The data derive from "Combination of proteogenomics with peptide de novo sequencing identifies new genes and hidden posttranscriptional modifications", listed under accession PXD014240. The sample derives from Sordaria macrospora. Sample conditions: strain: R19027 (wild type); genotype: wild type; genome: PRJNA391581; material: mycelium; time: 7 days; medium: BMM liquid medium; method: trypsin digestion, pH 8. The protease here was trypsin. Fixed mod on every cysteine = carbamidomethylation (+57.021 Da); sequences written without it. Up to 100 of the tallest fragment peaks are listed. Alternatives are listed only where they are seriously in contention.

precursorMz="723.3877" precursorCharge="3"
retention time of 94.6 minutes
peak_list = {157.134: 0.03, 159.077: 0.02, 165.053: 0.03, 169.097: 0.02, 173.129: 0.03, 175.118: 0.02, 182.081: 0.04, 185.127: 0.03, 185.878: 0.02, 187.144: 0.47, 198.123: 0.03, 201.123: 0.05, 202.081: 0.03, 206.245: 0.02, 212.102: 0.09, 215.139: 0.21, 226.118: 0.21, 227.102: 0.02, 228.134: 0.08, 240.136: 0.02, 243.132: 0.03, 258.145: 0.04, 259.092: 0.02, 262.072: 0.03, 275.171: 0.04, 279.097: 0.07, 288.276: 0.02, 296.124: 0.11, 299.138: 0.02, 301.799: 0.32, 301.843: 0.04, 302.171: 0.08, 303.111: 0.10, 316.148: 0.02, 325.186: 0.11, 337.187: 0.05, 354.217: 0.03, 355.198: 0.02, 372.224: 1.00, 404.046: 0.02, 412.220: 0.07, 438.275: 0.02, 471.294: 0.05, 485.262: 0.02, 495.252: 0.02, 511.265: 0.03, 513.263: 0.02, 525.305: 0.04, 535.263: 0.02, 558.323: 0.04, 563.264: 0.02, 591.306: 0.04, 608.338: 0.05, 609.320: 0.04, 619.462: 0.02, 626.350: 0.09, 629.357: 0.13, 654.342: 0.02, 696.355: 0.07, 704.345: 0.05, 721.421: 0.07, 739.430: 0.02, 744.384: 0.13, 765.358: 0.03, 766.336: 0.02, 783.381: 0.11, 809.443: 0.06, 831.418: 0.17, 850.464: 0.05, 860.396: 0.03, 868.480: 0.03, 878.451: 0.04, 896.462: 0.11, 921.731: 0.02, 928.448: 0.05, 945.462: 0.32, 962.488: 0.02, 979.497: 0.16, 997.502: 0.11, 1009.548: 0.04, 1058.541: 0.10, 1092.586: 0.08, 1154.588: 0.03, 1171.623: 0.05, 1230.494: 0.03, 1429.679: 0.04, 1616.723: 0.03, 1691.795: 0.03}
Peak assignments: {"159.077": "int AS", "173.129": "int IS-CO", "187.144": "a2", "198.123": "int PQ-CO", "201.123": "int IS", "202.081": "int NS", "212.102": "int PN", "215.139": "b2", "226.118": "int PQ", "228.134": "int NL", "243.132": "int LE", "258.145": "y2-NH3", "259.092": "int EE", "275.171": "y2", "302.171": "b3", "325.186": "int PNL", "355.198": "y3-NH3", "372.224": "y3", "412.220": "int ISPN", "471.294": "y4", "485.262": "int LLEE", "495.252": "b5-H2O", "513.263": "b5", "558.323": "y5", "608.338": "b6-H2O", "609.320": "b6-NH3", "626.350": "b6", "629.357": "y6", "696.355": "int PNLLEE", "721.421": "b7-H2O", "739.430": "b7", "744.384": "y7", "831.418": "y8", "850.464": "b8-H2O", "868.480": "b8", "928.448": "y9-NH3", "945.462": "y9", "979.497": "b9-H2O", "997.502": "b9", "1058.541": "y10", "1092.586": "b10-H2O", "1154.588": "y11-NH3", "1171.623": "y11"}
Likeliest peptide: TISPNLLEELLNSDASVPQK - 99%
Mods: none
Elemental formula: C94H158N24O34
Calculated monoisotopic mass: 2167.1372 Da
Explained intensity: 70%
Bond coverage: 16 of 19
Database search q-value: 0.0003